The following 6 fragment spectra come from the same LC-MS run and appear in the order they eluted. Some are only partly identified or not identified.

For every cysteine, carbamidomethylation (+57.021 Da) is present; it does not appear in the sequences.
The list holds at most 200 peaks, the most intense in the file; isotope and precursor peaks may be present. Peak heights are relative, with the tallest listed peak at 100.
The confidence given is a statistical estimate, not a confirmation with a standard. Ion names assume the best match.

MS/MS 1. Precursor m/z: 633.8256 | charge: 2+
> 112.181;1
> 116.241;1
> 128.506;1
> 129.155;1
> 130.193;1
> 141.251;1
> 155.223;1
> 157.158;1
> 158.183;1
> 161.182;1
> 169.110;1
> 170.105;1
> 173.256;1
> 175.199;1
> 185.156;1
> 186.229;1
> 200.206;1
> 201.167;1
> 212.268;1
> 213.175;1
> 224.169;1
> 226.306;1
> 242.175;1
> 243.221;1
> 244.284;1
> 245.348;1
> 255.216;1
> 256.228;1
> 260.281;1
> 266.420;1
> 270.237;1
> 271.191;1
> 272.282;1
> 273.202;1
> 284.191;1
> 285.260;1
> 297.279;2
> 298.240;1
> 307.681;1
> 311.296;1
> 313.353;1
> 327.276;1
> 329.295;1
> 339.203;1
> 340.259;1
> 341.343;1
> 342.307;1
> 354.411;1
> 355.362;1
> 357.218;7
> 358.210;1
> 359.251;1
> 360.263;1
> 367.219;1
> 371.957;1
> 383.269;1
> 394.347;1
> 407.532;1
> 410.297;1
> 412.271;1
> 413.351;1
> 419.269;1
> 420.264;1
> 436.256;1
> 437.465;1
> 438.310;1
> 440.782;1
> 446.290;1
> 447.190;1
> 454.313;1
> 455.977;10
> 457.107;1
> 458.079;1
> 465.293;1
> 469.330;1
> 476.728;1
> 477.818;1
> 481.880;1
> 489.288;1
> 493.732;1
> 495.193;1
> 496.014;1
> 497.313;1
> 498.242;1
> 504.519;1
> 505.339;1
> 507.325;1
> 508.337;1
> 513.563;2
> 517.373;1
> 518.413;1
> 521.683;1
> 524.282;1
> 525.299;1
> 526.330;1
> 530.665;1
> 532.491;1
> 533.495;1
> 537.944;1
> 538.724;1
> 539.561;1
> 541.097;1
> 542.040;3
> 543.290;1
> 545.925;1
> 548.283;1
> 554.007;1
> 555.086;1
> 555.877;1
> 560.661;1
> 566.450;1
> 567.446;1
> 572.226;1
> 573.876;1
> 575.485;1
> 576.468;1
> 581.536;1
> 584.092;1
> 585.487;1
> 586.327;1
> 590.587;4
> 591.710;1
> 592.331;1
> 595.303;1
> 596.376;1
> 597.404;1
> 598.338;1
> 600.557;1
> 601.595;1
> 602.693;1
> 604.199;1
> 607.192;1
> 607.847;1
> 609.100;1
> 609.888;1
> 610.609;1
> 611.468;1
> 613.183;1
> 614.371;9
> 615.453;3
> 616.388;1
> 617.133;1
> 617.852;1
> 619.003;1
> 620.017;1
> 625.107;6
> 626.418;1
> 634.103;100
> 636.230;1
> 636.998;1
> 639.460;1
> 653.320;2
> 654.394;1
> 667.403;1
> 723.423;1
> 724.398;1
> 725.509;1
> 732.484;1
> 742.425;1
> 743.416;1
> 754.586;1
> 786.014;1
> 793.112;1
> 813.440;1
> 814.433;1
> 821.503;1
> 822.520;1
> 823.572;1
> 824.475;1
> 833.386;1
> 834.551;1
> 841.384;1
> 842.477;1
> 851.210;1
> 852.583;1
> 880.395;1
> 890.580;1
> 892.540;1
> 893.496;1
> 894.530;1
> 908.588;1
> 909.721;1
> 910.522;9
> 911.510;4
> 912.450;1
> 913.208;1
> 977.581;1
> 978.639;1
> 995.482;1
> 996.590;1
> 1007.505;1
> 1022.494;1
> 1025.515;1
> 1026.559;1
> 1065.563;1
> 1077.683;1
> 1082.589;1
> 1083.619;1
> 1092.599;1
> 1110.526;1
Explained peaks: 742.425 is y7+, 910.522 is y9+ +PA, 653.320 is b7+, 995.482 is b11+, 498.242 is b11++, 724.398 is y7-H2O+, 893.496 is y9-NH3+
Ranking:
- SPGDPAKPASSPR (prob. 90%)
Calculated monoisotopic mass: 1265.6364 Da | Order taken from the database: S1-D4, P5-A6, P8-S11, P12-R13

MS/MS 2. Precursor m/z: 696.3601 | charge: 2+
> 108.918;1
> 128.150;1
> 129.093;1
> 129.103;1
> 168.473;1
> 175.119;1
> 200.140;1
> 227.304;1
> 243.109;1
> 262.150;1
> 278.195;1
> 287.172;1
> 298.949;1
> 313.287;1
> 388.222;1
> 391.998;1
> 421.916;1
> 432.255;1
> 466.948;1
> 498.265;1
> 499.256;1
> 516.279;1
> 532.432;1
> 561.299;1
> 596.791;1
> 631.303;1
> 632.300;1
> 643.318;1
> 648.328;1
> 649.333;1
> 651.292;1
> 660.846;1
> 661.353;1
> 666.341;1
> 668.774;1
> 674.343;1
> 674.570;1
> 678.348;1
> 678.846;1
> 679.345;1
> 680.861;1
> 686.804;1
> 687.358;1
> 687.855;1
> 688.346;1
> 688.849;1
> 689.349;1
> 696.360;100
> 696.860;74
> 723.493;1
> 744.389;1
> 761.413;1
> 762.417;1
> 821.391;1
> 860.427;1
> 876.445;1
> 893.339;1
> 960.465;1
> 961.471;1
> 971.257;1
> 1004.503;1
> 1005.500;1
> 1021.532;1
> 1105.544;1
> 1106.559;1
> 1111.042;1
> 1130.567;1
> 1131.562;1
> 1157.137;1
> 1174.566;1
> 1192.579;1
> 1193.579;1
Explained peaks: 175.119 is y1+ +R, 262.150 is y2+ +S, 432.255 is y4+ +GI, 561.299 is y5+ +E, 648.328 is y6+ +S, 761.413 is y7+ +L, 876.445 is y8+ +D, 1004.503 is y9+ +Q, 1105.544 is y10+ +T, 1192.579 is y11+ +S, 596.791 is y11++, 660.846 is y12++ +K, 200.140 is b2+ +AK, 287.172 is b3+ +S, 388.222 is b4+ +T, 516.279 is b5+ +Q, 631.303 is b6+ +D, 744.389 is b7+ +L, 960.465 is b9+ +SE, 1130.567 is b11+ +GI, 1174.566 is y11-H2O+, 498.265 is b5-H2O+, 499.256 is b5-NH3+, 687.358 is prec-H2O++, 696.360 is prec++, 632.300 is b6+ isotope, 649.333 is y6+ isotope, 661.353 is y12++ isotope, 687.855 is prec-H2O++ isotope, 696.860 is prec++ isotope, 762.417 is y7+ isotope, 961.471 is b9+ isotope, 1005.500 is y9+ isotope, 1131.562 is b11+ isotope, 1193.579 is y11+ isotope
Ranking:
- AKSTQDLSEGISR (prob. 99%)
Calculated monoisotopic mass: 1390.7052 Da | Order taken from the database: G10-I11

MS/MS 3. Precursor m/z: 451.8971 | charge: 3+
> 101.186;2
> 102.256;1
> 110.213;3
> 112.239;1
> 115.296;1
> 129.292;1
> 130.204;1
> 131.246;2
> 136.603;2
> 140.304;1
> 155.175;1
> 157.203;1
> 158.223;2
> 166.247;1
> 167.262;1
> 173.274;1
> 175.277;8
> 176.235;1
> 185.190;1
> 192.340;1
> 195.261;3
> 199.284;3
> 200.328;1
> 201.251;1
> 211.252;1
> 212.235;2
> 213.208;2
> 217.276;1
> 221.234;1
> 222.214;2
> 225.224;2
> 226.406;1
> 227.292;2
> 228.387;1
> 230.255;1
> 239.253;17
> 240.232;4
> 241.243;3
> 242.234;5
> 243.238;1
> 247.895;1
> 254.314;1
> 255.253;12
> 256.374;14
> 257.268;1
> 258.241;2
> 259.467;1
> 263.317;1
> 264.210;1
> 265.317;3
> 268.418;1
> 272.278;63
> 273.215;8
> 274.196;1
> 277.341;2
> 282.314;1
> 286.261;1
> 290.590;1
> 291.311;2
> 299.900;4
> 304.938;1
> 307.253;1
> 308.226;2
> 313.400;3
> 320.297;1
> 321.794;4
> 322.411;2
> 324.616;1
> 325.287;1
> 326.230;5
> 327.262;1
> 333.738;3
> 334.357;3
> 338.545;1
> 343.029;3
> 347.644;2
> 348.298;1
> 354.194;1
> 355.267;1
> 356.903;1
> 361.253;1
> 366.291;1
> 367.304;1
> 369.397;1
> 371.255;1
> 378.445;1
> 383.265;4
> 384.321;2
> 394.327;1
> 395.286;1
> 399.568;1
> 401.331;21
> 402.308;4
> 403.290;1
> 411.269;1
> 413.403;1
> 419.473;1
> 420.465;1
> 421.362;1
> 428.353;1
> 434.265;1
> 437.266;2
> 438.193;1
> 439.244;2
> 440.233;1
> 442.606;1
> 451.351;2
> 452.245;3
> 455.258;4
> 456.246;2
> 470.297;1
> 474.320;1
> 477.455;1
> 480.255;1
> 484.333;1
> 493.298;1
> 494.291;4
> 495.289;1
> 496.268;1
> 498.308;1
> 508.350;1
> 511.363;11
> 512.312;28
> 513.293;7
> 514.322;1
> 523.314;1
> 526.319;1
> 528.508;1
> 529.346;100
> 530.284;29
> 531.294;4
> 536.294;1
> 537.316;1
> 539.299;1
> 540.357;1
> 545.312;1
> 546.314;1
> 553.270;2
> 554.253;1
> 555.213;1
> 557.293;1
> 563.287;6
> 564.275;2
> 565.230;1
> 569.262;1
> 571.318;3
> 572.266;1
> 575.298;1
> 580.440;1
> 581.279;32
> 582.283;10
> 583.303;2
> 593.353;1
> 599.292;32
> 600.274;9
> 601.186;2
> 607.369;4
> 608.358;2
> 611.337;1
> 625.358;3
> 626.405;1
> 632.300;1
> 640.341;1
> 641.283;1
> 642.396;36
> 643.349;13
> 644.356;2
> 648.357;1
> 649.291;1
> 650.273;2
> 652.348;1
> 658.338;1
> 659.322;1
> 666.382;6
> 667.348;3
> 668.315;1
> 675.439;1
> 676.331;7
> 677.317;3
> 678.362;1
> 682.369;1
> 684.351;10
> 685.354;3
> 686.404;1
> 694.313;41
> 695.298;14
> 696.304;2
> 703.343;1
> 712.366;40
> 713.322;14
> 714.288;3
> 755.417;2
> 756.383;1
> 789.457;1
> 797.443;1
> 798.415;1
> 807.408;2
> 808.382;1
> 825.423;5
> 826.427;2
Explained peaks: 825.423 is b8+, 694.313 is b7-H2O+, 807.408 is b8-H2O+, 581.279 is b11-H2O++, 826.427 is b8+ isotope
Ranking:
- THSEGSLLQEPR (prob. 60%)

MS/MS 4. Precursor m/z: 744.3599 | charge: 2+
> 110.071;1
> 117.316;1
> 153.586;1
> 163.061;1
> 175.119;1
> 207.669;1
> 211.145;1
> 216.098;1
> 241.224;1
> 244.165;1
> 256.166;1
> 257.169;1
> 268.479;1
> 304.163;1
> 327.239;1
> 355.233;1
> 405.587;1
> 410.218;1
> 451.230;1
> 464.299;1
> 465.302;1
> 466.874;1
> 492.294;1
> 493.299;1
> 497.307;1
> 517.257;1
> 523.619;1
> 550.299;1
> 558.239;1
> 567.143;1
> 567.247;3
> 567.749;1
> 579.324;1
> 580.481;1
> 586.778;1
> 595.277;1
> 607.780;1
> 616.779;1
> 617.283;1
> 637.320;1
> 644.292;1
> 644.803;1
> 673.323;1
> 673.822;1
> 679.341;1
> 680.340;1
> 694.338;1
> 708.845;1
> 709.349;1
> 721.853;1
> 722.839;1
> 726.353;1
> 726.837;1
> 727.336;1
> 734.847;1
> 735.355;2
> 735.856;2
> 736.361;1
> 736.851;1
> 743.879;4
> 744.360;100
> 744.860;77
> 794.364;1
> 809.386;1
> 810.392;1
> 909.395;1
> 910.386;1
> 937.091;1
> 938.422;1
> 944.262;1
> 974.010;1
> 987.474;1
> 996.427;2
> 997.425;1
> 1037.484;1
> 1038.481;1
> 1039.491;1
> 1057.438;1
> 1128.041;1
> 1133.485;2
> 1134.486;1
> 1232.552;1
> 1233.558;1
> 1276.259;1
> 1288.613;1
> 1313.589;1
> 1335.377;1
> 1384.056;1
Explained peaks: 175.119 is y1+ +R, 304.163 is y2+ +E, 451.230 is y3+ +F, 550.299 is y4+ +V, 679.341 is y5+ +E, 794.364 is y6+ +D, 909.395 is y7+ +D, 996.427 is y8+ +S, 1133.485 is y9+ +H, 567.247 is y9++, 1232.552 is y10+ +V, 616.779 is y10++, 673.323 is y11++ +L, 708.845 is y12++ +A, 256.166 is b3+ +AAL, 355.233 is b4+ +V, 492.294 is b5+ +H, 579.324 is b6+ +S, 809.386 is b8+ +DD, 938.422 is b9+ +E, 1037.484 is b10+ +V, 1313.589 is b12+ +FE, 558.239 is y9-H2O++, 607.780 is y10-H2O++, 327.239 is a4+, 464.299 is a5+, 735.355 is prec-H2O++, 744.360 is prec++, 110.071 is H immonium, 257.169 is b3+ isotope, 465.302 is a5+ isotope, 493.299 is b5+ isotope, 567.749 is y9++ isotope, 617.283 is y10++ isotope, 673.822 is y11++ isotope, 680.340 is y5+ isotope, 709.349 is y12++ isotope, 735.856 is prec-H2O++ isotope, 736.361 is prec-H2O++ 2nd isotope, 744.860 is prec++ isotope, 810.392 is b8+ isotope, 997.425 is y8+ isotope, 1038.481 is b10+ isotope, 1039.491 is b10+ 2nd isotope, 1134.486 is y9+ isotope, 1233.558 is y10+ isotope
Ranking:
- AALVHSDDEVFER (prob. 99%)
Calculated monoisotopic mass: 1486.7052 Da | Order taken from the database: none

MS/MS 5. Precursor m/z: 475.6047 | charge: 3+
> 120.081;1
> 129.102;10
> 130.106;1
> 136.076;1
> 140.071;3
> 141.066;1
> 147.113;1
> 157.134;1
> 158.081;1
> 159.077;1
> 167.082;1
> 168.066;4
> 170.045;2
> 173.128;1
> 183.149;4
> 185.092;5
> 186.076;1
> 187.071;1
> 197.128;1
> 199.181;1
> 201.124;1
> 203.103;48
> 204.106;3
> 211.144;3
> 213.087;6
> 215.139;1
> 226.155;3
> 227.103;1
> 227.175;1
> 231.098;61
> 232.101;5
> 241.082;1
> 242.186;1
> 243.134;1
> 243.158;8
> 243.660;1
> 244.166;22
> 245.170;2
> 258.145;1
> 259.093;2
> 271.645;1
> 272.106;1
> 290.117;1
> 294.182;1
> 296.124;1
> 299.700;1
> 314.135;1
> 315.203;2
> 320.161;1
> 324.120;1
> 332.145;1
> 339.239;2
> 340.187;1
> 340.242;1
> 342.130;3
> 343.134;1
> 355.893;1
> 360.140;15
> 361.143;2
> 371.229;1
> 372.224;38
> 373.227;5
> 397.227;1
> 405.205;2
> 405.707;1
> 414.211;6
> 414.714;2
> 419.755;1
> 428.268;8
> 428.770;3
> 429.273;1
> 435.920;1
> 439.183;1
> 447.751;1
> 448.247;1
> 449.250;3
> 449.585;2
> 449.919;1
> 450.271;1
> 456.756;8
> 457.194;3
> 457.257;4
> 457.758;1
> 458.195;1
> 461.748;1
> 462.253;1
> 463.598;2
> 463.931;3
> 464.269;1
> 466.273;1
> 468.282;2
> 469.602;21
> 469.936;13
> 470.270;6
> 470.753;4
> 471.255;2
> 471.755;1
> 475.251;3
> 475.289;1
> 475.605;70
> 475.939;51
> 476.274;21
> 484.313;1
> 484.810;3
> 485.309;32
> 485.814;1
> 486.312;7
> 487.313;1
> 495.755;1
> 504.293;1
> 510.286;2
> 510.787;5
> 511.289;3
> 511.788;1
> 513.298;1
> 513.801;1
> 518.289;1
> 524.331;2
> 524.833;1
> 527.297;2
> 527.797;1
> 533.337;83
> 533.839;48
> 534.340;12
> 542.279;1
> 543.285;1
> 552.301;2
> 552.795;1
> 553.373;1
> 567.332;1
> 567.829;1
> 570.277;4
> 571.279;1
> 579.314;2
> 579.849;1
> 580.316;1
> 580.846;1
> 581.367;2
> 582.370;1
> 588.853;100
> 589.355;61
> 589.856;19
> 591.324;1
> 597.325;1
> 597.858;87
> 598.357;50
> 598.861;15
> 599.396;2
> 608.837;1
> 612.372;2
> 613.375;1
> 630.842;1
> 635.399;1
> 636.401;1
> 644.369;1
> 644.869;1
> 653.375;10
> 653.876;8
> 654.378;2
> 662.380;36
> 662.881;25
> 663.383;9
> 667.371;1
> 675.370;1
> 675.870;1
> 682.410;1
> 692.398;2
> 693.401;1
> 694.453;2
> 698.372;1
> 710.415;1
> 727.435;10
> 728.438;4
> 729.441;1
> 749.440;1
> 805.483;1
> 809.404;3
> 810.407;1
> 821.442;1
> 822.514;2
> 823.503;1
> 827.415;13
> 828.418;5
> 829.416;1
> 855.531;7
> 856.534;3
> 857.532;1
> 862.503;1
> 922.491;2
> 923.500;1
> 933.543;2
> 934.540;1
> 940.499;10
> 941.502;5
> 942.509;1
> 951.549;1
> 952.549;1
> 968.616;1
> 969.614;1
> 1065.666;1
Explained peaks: 147.113 is y1+ +K, 244.166 is y2+ +P, 315.203 is y3+ +A, 372.224 is y4+ +G, 485.309 is y5+ +L, 243.158 is y5++, 299.700 is y6++ +I, 727.435 is y7+ +E, 855.531 is y8+ +K, 428.268 is y8++, 968.616 is y9+ +I, 484.810 is y9++, 1065.666 is y10+ +P, 533.337 is y10++, 355.893 is y10+++, 597.858 is y11++ +E, 662.380 is y12++ +E, 231.098 is b2+ +TE, 360.140 is b3+ +E, 457.194 is b4+ +P, 570.277 is b5+ +I, 698.372 is b6+ +K, 827.415 is b7+ +E, 414.211 is b7++, 940.499 is b8+ +I, 470.753 is b8++, 527.297 is b9++ +L, 591.324 is b11++ +GA, 129.102 is y1-H2O+, 226.155 is y2-H2O+, 468.282 is y5-NH3+, 581.367 is y6-NH3+, 710.415 is y7-NH3+, 419.755 is y8-NH3++, 524.331 is y10-H2O++, 588.853 is y11-H2O++, 653.375 is y12-H2O++, 213.087 is b2-H2O+, 342.130 is b3-H2O+, 439.183 is b4-H2O+, 809.404 is b7-H2O+, 405.205 is b7-H2O++, 922.491 is b8-H2O+, 461.748 is b8-H2O++, 518.289 is b9-H2O++, 630.842 is b12-H2O++, 203.103 is a2+, 332.145 is a3+, 542.279 is a5+, 469.602 is prec-H2O+++, 475.605 is prec+++, 183.149 is int. PI-CO, 199.181 is int. IL-CO, 211.144 is int. PI, 215.139 is int. EI-CO, 227.103 is int. EP, 227.175 is int. IL, 241.082 is int. EE-H2O, 242.186 is int. IK, 243.134 is int. EI, 258.145 is int. KE, 259.093 is int. EE, 339.239 is int. PIK, 340.187 is int. EPI, 371.229 is int. IKE, 484.313 is int. IKEI, 694.453 is int. PIKEIL, 130.106 is y1-H2O+ isotope, 204.106 is a2+ isotope, 232.101 is b2+ isotope, 243.660 is y5++ isotope, 245.170 is y2+ isotope, 340.242 is int. PIK isotope, 343.134 is b3-H2O+ isotope, 361.143 is b3+ isotope, 373.227 is y4+ isotope, 405.707 is b7-H2O++ isotope, 414.714 is b7++ isotope, 428.770 is y8++ isotope, 429.273 is y8++ 2nd isotope, 458.195 is b4+ isotope, 462.253 is b8-H2O++ isotope, 469.936 is prec-H2O+++ isotope, 470.270 is prec-H2O+++ 2nd isotope, 471.255 is b8++ isotope, 471.755 is b8++ 2nd isotope, 475.939 is prec+++ isotope, 476.274 is prec+++ 2nd isotope, 486.312 is y5+ isotope, 487.313 is y5+ 2nd isotope, 524.833 is y10-H2O++ isotope, 527.797 is b9++ isotope, 533.839 is y10++ isotope, 534.340 is y10++ 2nd isotope, 543.285 is a5+ isotope, 571.279 is b5+ isotope, 582.370 is y6-NH3+ isotope, 589.355 is y11-H2O++ isotope, 589.856 is y11-H2O++ 2nd isotope, 598.357 is y11++ isotope, 598.861 is y11++ 2nd isotope, 653.876 is y12-H2O++ isotope, 654.378 is y12-H2O++ 2nd isotope, 662.881 is y12++ isotope, 663.383 is y12++ 2nd isotope, 728.438 is y7+ isotope, 729.441 is y7+ 2nd isotope, 810.407 is b7-H2O+ isotope, 828.418 is b7+ isotope, 829.416 is b7+ 2nd isotope, 856.534 is y8+ isotope, 857.532 is y8+ 2nd isotope, 923.500 is b8-H2O+ isotope, 941.502 is b8+ isotope, 942.509 is b8+ 2nd isotope, 969.614 is y9+ isotope
Ranking:
- TEEPIKEILGAPK (prob. 99%)
Calculated monoisotopic mass: 1423.7922 Da | Order taken from the database: none

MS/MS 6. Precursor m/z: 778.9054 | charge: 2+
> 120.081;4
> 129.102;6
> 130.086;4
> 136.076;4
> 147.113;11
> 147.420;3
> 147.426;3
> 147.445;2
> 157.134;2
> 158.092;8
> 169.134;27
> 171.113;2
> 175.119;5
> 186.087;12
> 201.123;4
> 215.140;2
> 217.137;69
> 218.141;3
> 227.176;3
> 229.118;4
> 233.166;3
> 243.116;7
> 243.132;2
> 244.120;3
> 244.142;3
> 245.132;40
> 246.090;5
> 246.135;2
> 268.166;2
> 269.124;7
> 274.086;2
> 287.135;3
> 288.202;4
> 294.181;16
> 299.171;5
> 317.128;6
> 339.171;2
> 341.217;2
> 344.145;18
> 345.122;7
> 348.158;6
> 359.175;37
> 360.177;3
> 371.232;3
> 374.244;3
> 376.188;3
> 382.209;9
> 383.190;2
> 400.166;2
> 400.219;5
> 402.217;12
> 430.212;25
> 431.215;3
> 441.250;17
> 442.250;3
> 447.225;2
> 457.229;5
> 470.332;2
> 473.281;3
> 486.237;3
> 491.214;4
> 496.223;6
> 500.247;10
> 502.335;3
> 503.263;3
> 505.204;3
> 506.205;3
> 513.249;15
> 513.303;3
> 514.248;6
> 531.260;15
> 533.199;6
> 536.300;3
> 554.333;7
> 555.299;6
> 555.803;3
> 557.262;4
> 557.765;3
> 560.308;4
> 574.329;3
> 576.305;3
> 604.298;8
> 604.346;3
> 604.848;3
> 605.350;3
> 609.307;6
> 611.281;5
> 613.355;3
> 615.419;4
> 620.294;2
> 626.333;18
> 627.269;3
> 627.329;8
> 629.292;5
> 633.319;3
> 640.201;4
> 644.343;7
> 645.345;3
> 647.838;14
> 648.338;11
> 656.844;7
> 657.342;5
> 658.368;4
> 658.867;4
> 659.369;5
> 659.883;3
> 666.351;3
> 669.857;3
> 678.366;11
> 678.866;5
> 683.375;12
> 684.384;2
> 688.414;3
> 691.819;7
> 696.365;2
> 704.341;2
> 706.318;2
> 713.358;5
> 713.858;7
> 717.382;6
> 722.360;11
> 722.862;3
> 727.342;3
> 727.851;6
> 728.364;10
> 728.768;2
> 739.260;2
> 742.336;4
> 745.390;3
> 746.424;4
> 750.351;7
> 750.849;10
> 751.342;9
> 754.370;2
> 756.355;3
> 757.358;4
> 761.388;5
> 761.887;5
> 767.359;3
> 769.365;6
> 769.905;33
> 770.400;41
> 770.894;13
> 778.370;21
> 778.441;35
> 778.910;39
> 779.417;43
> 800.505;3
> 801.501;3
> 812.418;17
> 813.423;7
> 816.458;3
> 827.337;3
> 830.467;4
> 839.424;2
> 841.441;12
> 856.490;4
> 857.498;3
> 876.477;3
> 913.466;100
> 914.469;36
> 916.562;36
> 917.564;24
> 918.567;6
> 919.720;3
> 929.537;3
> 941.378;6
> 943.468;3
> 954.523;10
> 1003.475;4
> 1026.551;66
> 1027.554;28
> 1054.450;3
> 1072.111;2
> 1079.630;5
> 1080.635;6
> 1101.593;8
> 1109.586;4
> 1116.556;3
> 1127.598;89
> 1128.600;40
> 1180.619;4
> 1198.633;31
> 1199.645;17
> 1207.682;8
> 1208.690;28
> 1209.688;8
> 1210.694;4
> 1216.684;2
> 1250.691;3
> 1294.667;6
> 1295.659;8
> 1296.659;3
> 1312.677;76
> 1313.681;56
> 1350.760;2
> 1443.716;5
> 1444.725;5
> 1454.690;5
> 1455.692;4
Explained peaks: 147.113 is y1+ +K, 294.181 is y2+ +F, 441.250 is y3+ +F, 554.333 is y4+ +L, 683.375 is y5+ +E, 812.418 is y6+ +E, 913.466 is y7+ +T, 1026.551 is y8+ +I, 1127.598 is y9+ +T, 1198.633 is y10+ +A, 1312.677 is y11+ +N, 656.844 is y11++, 1443.716 is y12+ +M, 722.360 is y12++, 245.132 is b2+ +LM, 359.175 is b3+ +N, 430.212 is b4+ +A, 531.260 is b5+ +T, 644.343 is b6+ +I, 745.390 is b7+ +T, 1003.475 is b9+ +EE, 1116.556 is b10+ +L, 129.102 is y1-H2O+, 130.086 is y1-NH3+, 666.351 is y5-NH3+, 1109.586 is y9-H2O+, 555.299 is y9-H2O++, 1180.619 is y10-H2O+, 1294.667 is y11-H2O+, 1295.659 is y11-NH3+, 647.838 is y11-H2O++, 713.358 is y12-H2O++, 513.249 is b5-H2O+, 626.333 is b6-H2O+, 728.364 is b7-NH3+, 217.137 is a2+, 402.217 is a4+, 503.263 is a5+, 769.905 is prec-H2O++, 778.910 is prec++, 158.092 is int. NA-CO, 186.087 is int. NA, 215.140 is int. TI, 243.132 is int. EL, 246.090 is int. MN, 269.124 is int. NAT-H2O, 287.135 is int. NAT, 317.128 is int. MNA, 400.219 is int. NATI, 120.081 is F immonium, 218.141 is a2+ isotope, 246.135 is b2+ isotope, 360.177 is b3+ isotope, 431.215 is b4+ isotope, 442.250 is y3+ isotope, 514.248 is b5-H2O+ isotope, 555.803 is y9-H2O++ isotope, 645.345 is b6+ isotope, 648.338 is y11-H2O++ isotope, 657.342 is y11++ isotope, 684.384 is y5+ isotope, 713.858 is y12-H2O++ isotope, 722.862 is y12++ isotope, 770.400 is prec-H2O++ isotope, 779.417 is prec++ isotope, 813.423 is y6+ isotope, 914.469 is y7+ isotope, 1027.554 is y8+ isotope, 1128.600 is y9+ isotope, 1199.645 is y10+ isotope, 1296.659 is y11-NH3+ isotope, 1313.681 is y11+ isotope, 1444.725 is y12+ isotope
Ranking:
- LMNATITEELFFK (prob. 99%)
Calculated monoisotopic mass: 1555.7956 Da | Order taken from the database: none

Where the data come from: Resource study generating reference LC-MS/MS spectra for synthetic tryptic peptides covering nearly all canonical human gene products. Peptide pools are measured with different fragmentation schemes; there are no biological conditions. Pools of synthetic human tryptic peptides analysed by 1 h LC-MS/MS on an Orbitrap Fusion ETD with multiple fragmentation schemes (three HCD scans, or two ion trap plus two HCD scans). Conditions of this sample: run type: standard. Fragmentation used: HCD. Sample: chemically synthesised peptides.